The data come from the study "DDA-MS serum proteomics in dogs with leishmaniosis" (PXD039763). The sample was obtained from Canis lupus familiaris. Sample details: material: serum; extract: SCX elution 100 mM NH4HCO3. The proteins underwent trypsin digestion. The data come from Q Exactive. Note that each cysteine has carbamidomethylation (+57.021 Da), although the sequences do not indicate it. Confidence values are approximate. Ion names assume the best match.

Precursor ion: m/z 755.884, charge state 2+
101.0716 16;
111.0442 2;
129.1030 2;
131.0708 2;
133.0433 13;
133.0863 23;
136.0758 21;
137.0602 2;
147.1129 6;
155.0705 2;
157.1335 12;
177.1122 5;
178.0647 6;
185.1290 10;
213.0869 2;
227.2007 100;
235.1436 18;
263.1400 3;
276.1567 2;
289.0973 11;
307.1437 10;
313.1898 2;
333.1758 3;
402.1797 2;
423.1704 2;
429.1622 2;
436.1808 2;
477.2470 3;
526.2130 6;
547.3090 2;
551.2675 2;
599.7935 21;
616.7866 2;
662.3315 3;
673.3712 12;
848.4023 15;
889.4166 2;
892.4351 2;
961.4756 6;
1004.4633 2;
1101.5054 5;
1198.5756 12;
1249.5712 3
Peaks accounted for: 101.0716 = immonium Q, 129.1030 = y(1)-H2O, 133.0433 = immonium C(cam), 147.1129 = y(1), 157.1335 = a(2), 185.1290 = b(2), 307.1437 = y(2), 313.1898 = b(3), 429.1622 = internal-PDSE, 477.2470 = y(4), 526.2130 = internal-PPDSE, 551.2675 = y(10)++, 599.7935 = y(11)++, 673.3712 = y(6), 1004.4633 = y(9), 1198.5756 = y(11)
Call: ALQPPDSEPVGICK
Estimated confidence: confident
Mods: only the fixed ones | Molecular formula: C65H107N17O22S | Calculated monoisotopic mass: 1509.7497 Da | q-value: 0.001 | Organism: Canis lupus | Peptide ends: one end was not made by the enzyme | Order taken from the database: A1-L2, D6-E8, P9-V10, G11-I12